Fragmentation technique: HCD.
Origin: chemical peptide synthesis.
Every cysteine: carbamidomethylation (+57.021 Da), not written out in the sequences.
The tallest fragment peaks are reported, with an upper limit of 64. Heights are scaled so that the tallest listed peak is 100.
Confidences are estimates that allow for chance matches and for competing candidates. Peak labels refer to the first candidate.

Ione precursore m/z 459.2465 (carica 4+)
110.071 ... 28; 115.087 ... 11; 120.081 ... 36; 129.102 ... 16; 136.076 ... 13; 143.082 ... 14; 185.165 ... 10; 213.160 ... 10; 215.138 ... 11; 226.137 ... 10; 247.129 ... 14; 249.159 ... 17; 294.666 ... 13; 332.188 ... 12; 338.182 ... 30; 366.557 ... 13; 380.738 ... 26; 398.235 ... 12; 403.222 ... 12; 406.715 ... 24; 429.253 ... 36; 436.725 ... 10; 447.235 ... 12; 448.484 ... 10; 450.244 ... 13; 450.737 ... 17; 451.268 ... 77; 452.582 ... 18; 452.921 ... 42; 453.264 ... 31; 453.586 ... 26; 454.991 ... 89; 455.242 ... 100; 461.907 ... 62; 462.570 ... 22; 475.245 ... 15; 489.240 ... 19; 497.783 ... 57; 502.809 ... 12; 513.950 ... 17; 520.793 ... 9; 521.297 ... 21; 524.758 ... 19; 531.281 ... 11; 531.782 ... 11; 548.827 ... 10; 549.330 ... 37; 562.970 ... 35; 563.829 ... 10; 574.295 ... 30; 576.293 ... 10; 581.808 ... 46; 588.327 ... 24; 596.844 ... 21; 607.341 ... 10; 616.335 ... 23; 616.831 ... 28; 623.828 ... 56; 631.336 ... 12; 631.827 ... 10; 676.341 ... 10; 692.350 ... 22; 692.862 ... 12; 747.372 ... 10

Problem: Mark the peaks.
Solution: {"y2+ +YR": 338.182, "y3+ +L": 451.268, "y3++": 226.137, "y4+ +H": 588.327, "y4++": 294.666, "y7++ +AVV": 429.253, "y8++ +H": 497.783, "y8+++": 332.188, "y12+++": 513.950, "y13+++ +F": 562.970, "b7++": 489.240, "b8++ +A": 524.758, "b9++ +V": 574.295, "b10++ +V": 623.828, "b11++ +H": 692.350, "b11+++": 461.907, "parent-NH3++++": 454.991, "FHAV internal": 455.242, "imm. H": 110.071, "imm. F": 120.081, "imm. Y": 136.076}

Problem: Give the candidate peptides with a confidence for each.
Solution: FFRNQFHAVVHLYR (high)

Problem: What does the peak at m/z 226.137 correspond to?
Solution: Assignment for m/z 226.137: y3++, i.e. the last 3 residues (LYR), charge 2+.

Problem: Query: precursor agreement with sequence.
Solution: The theoretical m/z is 459.2469, which gives an error of -1.0 ppm.

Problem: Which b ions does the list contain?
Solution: b7, b8, b9, b10 and b11.